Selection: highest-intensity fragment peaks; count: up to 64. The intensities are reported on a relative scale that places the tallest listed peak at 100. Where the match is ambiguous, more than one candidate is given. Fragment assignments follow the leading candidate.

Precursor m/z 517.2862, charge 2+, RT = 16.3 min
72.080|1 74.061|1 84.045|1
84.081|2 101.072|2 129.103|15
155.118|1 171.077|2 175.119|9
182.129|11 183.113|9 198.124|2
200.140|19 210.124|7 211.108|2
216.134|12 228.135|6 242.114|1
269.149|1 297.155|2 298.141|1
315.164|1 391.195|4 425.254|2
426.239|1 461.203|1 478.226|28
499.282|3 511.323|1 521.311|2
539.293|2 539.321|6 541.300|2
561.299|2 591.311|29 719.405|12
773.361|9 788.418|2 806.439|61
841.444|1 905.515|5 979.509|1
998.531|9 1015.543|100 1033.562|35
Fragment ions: 175.119 (y1 +R), 391.195 (y3 +SE), 478.226 (y4 +S), 591.311 (y5 +I), 719.405 (y6 +K), 806.439 (y7 +S), 905.515 (y8 +V), 228.135 (b2 +QV), 315.164 (b3 +S), 461.203 (y4-NH3), 210.124 (b2-H2O), 211.108 (b2-NH3), 297.155 (b3-H2O), 298.141 (b3-NH3), 425.254 (b4-H2O), 426.239 (b4-NH3), 539.321 (b5-NH3), 841.444 (b8-H2O), 101.072 (a1), 200.140 (a2), 1033.562 (precursor), 198.124 (internal SK-H2O), 216.134 (internal SK), 72.080 (imm(V)), 84.045 (imm(E-H2O)), 84.081 (imm(K-NH3))
Peptide candidates:
* QVSKISSER	0.99
Mods: none
Matched intensity: 59%
Backbone bonds with an ion: 7 of 8
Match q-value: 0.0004
Protein: Ankycorbin (RAI14, Q9P0K7)
Position in protein: 258-266
Precursor neutral mass: 1032.558 Da

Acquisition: The sample was taken from Homo sapiens. No protease was used to prepare these peptides. Instrument: orbitrap.